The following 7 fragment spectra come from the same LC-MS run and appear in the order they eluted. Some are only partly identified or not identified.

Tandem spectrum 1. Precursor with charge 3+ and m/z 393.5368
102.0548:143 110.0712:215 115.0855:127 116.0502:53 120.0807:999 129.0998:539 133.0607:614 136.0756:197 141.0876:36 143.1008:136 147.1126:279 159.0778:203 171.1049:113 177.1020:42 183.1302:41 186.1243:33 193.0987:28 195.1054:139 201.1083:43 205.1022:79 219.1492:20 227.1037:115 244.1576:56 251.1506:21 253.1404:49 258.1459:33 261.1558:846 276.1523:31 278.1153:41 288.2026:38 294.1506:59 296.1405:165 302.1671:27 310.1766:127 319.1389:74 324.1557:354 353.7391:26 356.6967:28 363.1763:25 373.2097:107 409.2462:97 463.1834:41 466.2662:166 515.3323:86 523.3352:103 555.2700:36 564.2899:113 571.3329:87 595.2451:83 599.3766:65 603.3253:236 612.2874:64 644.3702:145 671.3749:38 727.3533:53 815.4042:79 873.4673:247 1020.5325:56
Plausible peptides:
#1 SAFGNVHGVYK | 99%
Modifications: none; Formula: C54H79N15O15; Precursor mass error: +0.5 ppm; Observed mass: 1177.589 Da; Specificity: one end was not made by the enzyme
Fragment annotation:
102.0548 143 ?
110.0712 215 immonium H
115.0855 127 ?
116.0502 53 ?
120.0807 999 immonium F
129.0998 539 ?
133.0607 614 ?
136.0756 197 immonium Y
141.0876 36 ?
143.1008 136 ?
147.1126 279 y1
159.0778 203 b2
171.1049 113 ?
177.1020 42 ?
183.1302 41 ?
186.1243 33 ?
193.0987 28 ?
195.1054 139 ?
201.1083 43 ?
205.1022 79 ?
219.1492 20 ?
227.1037 115 ?
244.1576 56 ?
251.1506 21 ?
253.1404 49 ?
258.1459 33 ?
261.1558 846 ?
276.1523 31 ?
278.1153 41 ?
288.2026 38 ?
294.1506 59 ?
296.1405 165 ?
302.1671 27 y5^2
310.1766 127 y2
319.1389 74 internal-FGN
324.1557 354 ?
353.7391 26 ?
356.6967 28 ?
363.1763 25 ?
373.2097 107 ?
409.2462 97 y3
463.1834 41 ?
466.2662 166 y4
515.3323 86 ?
523.3352 103 ?
555.2700 36 ?
564.2899 113 ?
571.3329 87 ?
595.2451 83 ?
599.3766 65 ?
603.3253 236 y5
612.2874 64 ?
644.3702 145 ?
671.3749 38 ?
727.3533 53 ?
815.4042 79 ?
873.4673 247 y8
1020.5325 56 y9

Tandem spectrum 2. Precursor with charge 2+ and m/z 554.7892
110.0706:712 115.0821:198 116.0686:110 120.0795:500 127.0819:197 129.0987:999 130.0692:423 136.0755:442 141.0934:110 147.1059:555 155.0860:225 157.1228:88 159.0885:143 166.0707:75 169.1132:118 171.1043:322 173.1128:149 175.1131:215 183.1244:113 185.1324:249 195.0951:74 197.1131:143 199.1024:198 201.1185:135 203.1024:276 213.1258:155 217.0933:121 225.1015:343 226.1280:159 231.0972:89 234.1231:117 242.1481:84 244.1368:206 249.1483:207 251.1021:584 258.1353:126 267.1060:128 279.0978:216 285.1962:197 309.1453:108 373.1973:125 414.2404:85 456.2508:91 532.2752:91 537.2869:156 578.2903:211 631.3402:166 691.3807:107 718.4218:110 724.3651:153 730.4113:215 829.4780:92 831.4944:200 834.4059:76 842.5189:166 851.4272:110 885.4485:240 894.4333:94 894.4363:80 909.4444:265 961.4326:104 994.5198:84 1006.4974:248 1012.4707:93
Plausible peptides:
#1 DYVVVQEQK with an M+1 precursor | 70%
Observed mass: 1107.564 Da (M+1 peak)
Fragment annotation:
110.0706 712 ?
115.0821 198 ?
116.0686 110 ?
120.0795 500 ?
127.0819 197 ?
129.0987 999 ?
130.0692 423 ?
136.0755 442 immonium Y
141.0934 110 ?
147.1059 555 ?
155.0860 225 ?
157.1228 88 ?
159.0885 143 ?
166.0707 75 ?
169.1132 118 ?
171.1043 322 ?
173.1128 149 ?
175.1131 215 ?
183.1244 113 ?
185.1324 249 ?
195.0951 74 ?
197.1131 143 ?
199.1024 198 ?
201.1185 135 ?
203.1024 276 ?
213.1258 155 ?
217.0933 121 ?
225.1015 343 ?
226.1280 159 ?
231.0972 89 ?
234.1231 117 ?
242.1481 84 ?
244.1368 206 ?
249.1483 207 ?
251.1021 584 a2
258.1353 126 ?
267.1060 128 ?
279.0978 216 b2
285.1962 197 ?
309.1453 108 ?
373.1973 125 ?
414.2404 85 ?
456.2508 91 ?
532.2752 91 y4
537.2869 156 ?
578.2903 211 ?
631.3402 166 y5
691.3807 107 ?
718.4218 110 ?
724.3651 153 ?
730.4113 215 y6
829.4780 92 y7
831.4944 200 ?
834.4059 76 ?
842.5189 166 ?
851.4272 110 ?
885.4485 240 ?
894.4333 94 ?
894.4363 80 ?
909.4444 265 ?
961.4326 104 ?
994.5198 84 ?
1006.4974 248 ?
1012.4707 93 ?

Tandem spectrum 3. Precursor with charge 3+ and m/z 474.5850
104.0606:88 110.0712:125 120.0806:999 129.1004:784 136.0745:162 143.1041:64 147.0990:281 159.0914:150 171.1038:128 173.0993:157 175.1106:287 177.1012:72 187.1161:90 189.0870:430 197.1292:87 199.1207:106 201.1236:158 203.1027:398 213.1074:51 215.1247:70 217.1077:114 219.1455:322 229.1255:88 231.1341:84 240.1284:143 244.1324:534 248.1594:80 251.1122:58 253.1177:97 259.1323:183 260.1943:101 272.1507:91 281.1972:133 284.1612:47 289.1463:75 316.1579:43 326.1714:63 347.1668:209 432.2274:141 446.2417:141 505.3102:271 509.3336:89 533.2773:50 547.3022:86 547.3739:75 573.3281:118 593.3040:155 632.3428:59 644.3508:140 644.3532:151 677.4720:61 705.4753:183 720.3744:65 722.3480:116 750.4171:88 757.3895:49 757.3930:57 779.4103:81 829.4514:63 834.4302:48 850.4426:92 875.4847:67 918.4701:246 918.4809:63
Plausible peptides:
#1 FVEKPVEFVGN(+0.98)R | 70%
Observed mass: 1420.733 Da
Fragment annotation:
104.0606 88 ?
110.0712 125 ?
120.0806 999 immonium F
129.1004 784 ?
136.0745 162 ?
143.1041 64 ?
147.0990 281 ?
159.0914 150 ?
171.1038 128 ?
173.0993 157 ?
175.1106 287 ?
177.1012 72 ?
187.1161 90 ?
189.0870 430 ?
197.1292 87 ?
199.1207 106 ?
201.1236 158 ?
203.1027 398 ?
213.1074 51 ?
215.1247 70 ?
217.1077 114 ?
219.1455 322 a2
229.1255 88 ?
231.1341 84 ?
240.1284 143 ?
244.1324 534 b4-NH3^2
248.1594 80 ?
251.1122 58 ?
253.1177 97 ?
259.1323 183 ?
260.1943 101 ?
272.1507 91 ?
281.1972 133 ?
284.1612 47 ?
289.1463 75 ?
316.1579 43 ?
326.1714 63 internal-PVE
347.1668 209 y3
432.2274 141 ?
446.2417 141 y4
505.3102 271 ?
509.3336 89 ?
533.2773 50 ?
547.3022 86 ?
547.3739 75 ?
573.3281 118 ?
593.3040 155 y5
632.3428 59 ?
644.3508 140 ?
644.3532 151 ?
677.4720 61 ?
705.4753 183 ?
720.3744 65 ?
722.3480 116 y6
750.4171 88 ?
757.3895 49 ?
757.3930 57 ?
779.4103 81 ?
829.4514 63 b7
834.4302 48 ?
850.4426 92 ?
875.4847 67 ?
918.4701 246 y8
918.4809 63 ?

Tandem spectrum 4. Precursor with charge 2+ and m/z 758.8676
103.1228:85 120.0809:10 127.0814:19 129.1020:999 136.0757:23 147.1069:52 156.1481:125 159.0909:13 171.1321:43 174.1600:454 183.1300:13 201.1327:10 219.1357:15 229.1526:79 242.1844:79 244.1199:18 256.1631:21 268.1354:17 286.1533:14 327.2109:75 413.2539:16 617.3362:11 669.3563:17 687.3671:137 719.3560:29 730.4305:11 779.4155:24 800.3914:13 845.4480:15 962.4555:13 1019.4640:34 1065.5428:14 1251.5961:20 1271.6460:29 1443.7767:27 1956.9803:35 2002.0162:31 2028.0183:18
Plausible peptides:
#1 YTANGYDIQNLSR with an M+2 precursor | 50%
#2 YTAN(+0.98)GYDIQNLSR with an M+1 precursor | 30%
The 1 Da shift has two readings: isotope or deamidation.
Observed mass: 1515.721 Da (M+2 peak)
Fragment annotation (best match):
103.1228 85 ?
120.0809 10 ?
127.0814 19 ?
129.1020 999 ?
136.0757 23 immonium Y
147.1069 52 ?
156.1481 125 ?
159.0909 13 ?
171.1321 43 ?
174.1600 454 ?
183.1300 13 ?
201.1327 10 ?
219.1357 15 ?
229.1526 79 ?
242.1844 79 ?
244.1199 18 ?
256.1631 21 ?
268.1354 17 ?
286.1533 14 ?
327.2109 75 ?
413.2539 16 ?
617.3362 11 y5
669.3563 17 ?
687.3671 137 ?
719.3560 29 ?
730.4305 11 y6
779.4155 24 ?
800.3914 13 ?
845.4480 15 y7
962.4555 13 ?
1019.4640 34 ?
1065.5428 14 y9
1251.5961 20 ?
1271.6460 29 ?
1443.7767 27 ?
1956.9803 35 ?
2002.0162 31 ?
2028.0183 18 ?

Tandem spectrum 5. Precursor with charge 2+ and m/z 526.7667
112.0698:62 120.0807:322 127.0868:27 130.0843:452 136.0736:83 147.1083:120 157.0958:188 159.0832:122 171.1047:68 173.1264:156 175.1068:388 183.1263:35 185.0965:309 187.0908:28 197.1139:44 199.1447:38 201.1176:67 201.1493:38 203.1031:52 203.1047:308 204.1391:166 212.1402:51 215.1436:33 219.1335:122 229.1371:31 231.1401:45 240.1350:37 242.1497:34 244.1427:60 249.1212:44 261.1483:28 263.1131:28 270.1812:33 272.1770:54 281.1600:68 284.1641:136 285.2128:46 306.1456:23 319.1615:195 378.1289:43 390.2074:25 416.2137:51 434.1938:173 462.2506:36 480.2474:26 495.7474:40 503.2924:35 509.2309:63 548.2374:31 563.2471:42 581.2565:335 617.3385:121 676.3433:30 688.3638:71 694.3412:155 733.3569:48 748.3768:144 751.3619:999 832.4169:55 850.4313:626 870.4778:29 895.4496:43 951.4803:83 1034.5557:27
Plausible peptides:
#1 TTVGLFDDGK | 99%
Modifications: none; Formula: C46H73N11O17; Precursor mass error: +0.2 ppm; Observed mass: 1051.519 Da; Specificity: one end was not made by the enzyme
Fragment annotation:
112.0698 62 ?
120.0807 322 immonium F
127.0868 27 ?
130.0843 452 y1-NH3
136.0736 83 ?
147.1083 120 ?
157.0958 188 internal-VG
159.0832 122 ?
171.1047 68 ?
173.1264 156 ?
175.1068 388 a2
183.1263 35 ?
185.0965 309 ?
187.0908 28 ?
197.1139 44 ?
199.1447 38 ?
201.1176 67 ?
201.1493 38 ?
203.1031 52 b2
203.1047 308 ?
204.1391 166 ?
212.1402 51 ?
215.1436 33 ?
219.1335 122 ?
229.1371 31 ?
231.1401 45 ?
240.1350 37 ?
242.1497 34 ?
244.1427 60 ?
249.1212 44 ?
261.1483 28 ?
263.1131 28 ?
270.1812 33 internal-VGL
272.1770 54 ?
281.1600 68 ?
284.1641 136 b3-H2O
285.2128 46 ?
306.1456 23 ?
319.1615 195 y3
378.1289 43 internal-FDD
390.2074 25 ?
416.2137 51 ?
434.1938 173 ?
462.2506 36 ?
480.2474 26 ?
495.7474 40 ?
503.2924 35 ?
509.2309 63 ?
548.2374 31 ?
563.2471 42 y5-H2O
581.2565 335 y5
617.3385 121 ?
676.3433 30 ?
688.3638 71 ?
694.3412 155 y6
733.3569 48 y7-H2O
748.3768 144 ?
751.3619 999 y7
832.4169 55 y8-H2O
850.4313 626 y8
870.4778 29 ?
895.4496 43 ?
951.4803 83 y9
1034.5557 27 ?

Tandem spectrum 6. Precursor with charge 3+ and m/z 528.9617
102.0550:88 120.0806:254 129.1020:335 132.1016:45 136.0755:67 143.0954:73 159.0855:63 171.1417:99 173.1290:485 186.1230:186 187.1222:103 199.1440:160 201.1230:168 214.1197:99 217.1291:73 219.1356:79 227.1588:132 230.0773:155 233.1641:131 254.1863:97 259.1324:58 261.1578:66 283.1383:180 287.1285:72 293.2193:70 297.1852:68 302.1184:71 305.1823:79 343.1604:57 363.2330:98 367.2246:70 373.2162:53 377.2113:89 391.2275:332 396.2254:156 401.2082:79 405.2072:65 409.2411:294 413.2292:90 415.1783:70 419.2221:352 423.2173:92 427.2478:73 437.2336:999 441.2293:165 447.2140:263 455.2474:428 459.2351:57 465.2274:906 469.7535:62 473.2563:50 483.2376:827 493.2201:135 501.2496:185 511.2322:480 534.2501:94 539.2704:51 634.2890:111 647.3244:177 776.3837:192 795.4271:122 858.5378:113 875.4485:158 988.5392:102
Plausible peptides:
#1 SIPNALLVELNDGTK with an M+1 precursor | 90%
Modifications: none; Formula: C69H118N18O24; Observed mass: 1583.863 Da (M+1 peak)
Fragment annotation:
102.0550 88 immonium E
120.0806 254 ?
129.1020 335 y1-H2O
132.1016 45 ?
136.0755 67 ?
143.0954 73 ?
159.0855 63 ?
171.1417 99 ?
173.1290 485 a2
186.1230 186 ?
187.1222 103 ?
199.1440 160 ?
201.1230 168 b2
214.1197 99 ?
217.1291 73 ?
219.1356 79 ?
227.1588 132 ?
230.0773 155 ?
233.1641 131 ?
254.1863 97 ?
259.1324 58 ?
261.1578 66 ?
283.1383 180 ?
287.1285 72 ?
293.2193 70 ?
297.1852 68 ?
302.1184 71 ?
305.1823 79 y3
343.1604 57 ?
363.2330 98 ?
367.2246 70 ?
373.2162 53 ?
377.2113 89 ?
391.2275 332 ?
396.2254 156 ?
401.2082 79 ?
405.2072 65 ?
409.2411 294 ?
413.2292 90 ?
415.1783 70 ?
419.2221 352 ?
423.2173 92 ?
427.2478 73 ?
437.2336 999 ?
441.2293 165 ?
447.2140 263 ?
455.2474 428 ?
459.2351 57 ?
465.2274 906 ?
469.7535 62 ?
473.2563 50 ?
483.2376 827 ?
493.2201 135 ?
501.2496 185 ?
511.2322 480 ?
534.2501 94 y5
539.2704 51 ?
634.2890 111 ?
647.3244 177 y6
776.3837 192 y7
795.4271 122 ?
858.5378 113 ?
875.4485 158 y8
988.5392 102 y9

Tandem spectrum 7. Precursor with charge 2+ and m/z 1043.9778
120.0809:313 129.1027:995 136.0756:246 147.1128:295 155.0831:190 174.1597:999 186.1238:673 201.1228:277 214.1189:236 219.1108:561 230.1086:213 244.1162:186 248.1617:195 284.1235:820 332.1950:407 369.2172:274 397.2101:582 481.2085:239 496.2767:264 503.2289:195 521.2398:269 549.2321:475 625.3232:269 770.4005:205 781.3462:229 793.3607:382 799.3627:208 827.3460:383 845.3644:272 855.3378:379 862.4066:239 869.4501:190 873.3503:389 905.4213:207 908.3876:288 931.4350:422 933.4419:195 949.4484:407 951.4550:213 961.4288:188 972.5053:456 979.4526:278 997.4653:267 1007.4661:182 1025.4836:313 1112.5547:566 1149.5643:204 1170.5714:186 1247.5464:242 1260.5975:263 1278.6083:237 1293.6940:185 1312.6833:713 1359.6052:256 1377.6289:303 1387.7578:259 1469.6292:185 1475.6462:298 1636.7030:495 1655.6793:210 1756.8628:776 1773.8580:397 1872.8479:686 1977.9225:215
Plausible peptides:
#1 AFLVGEFNNWDSNANEMK with an M+1 precursor | 90%
Modifications: none; Formula: C92H132N24O30S; Observed mass: 2085.941 Da (M+1 peak)
Fragment annotation:
120.0809 313 immonium F
129.1027 995 y1-H2O
136.0756 246 ?
147.1128 295 y1
155.0831 190 ?
174.1597 999 ?
186.1238 673 ?
201.1228 277 ?
214.1189 236 ?
219.1108 561 b2
230.1086 213 ?
244.1162 186 ?
248.1617 195 ?
284.1235 820 ?
332.1950 407 b3
369.2172 274 ?
397.2101 582 ?
481.2085 239 ?
496.2767 264 ?
503.2289 195 y4-H2O
521.2398 269 y4
549.2321 475 ?
625.3232 269 ?
770.4005 205 ?
781.3462 229 ?
793.3607 382 y7
799.3627 208 ?
827.3460 383 ?
845.3644 272 ?
855.3378 379 ?
862.4066 239 ?
869.4501 190 ?
873.3503 389 ?
905.4213 207 ?
908.3876 288 y8
931.4350 422 ?
933.4419 195 ?
949.4484 407 ?
951.4550 213 ?
961.4288 188 ?
972.5053 456 ?
979.4526 278 ?
997.4653 267 ?
1007.4661 182 ?
1025.4836 313 ?
1112.5547 566 ?
1149.5643 204 ?
1170.5714 186 ?
1247.5464 242 ?
1260.5975 263 ?
1278.6083 237 ?
1293.6940 185 ?
1312.6833 713 ?
1359.6052 256 ?
1377.6289 303 ?
1387.7578 259 ?
1469.6292 185 y12
1475.6462 298 ?
1636.7030 495 ?
1655.6793 210 y14
1756.8628 776 ?
1773.8580 397 ?
1872.8479 686 ?
1977.9225 215 ?

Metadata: The protease here was trypsin.